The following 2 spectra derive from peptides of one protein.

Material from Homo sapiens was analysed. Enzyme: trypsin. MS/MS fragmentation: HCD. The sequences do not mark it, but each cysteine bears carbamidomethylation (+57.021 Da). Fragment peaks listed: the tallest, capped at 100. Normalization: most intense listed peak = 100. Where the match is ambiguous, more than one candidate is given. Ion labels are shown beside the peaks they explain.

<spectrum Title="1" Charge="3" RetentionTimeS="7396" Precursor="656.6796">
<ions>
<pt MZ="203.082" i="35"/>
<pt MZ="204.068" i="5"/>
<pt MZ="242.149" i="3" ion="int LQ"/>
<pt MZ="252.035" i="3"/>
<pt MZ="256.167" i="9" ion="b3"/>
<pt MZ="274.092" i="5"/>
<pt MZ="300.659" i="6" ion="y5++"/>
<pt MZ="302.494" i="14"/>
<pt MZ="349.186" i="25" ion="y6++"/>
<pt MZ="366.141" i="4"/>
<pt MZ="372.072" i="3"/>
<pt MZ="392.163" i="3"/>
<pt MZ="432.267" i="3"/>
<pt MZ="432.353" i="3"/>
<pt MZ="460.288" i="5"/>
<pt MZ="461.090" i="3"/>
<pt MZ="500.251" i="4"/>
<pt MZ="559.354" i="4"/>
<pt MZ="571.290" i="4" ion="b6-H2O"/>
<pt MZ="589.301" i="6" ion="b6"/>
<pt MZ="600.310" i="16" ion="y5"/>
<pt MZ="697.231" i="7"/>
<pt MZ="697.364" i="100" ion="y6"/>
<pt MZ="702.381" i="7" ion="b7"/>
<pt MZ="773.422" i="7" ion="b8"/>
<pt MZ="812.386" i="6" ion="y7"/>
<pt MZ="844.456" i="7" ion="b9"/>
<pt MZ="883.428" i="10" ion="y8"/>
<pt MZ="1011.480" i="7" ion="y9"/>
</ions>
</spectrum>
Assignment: AALEGFLAALQADPPQAER (0.99)

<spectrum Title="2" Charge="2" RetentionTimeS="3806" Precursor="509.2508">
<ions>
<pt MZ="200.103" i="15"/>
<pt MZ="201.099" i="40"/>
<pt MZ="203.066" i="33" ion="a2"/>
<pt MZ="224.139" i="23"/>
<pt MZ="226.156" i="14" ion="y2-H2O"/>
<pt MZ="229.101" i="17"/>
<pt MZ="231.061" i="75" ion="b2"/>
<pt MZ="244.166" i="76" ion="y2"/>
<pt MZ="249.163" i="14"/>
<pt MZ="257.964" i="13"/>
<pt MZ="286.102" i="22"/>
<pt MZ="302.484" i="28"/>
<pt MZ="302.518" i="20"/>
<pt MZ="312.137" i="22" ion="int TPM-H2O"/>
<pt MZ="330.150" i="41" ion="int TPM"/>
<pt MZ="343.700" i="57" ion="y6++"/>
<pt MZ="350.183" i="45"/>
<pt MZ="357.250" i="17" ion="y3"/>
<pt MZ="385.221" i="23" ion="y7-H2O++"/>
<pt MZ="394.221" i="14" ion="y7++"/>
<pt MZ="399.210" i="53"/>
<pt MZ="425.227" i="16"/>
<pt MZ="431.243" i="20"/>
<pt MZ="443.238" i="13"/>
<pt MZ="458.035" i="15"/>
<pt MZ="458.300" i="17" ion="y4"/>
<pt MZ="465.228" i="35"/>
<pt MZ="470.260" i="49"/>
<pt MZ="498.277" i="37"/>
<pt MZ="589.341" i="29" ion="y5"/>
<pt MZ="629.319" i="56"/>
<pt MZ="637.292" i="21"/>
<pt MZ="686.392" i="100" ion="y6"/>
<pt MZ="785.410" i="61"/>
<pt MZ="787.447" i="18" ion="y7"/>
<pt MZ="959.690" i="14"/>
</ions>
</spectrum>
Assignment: DDTPMTLPK (0.99)
Further peaks fit a co-eluting peptide: LAQANGWGVMVSHR, charge 3, m/z 509.26; its peaks: 399.21 = y3, 498.28 = y4, 629.32 = y5, 785.41 = y7

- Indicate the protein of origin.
  Amyloid beta precursor like protein 1 (APLP1, P51693).

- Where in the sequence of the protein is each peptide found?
  AALEGFLAALQADPPQAER (390-408), DDTPMTLPK (517-525).

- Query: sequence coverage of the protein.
  28 of 650 residues; coverage 4%.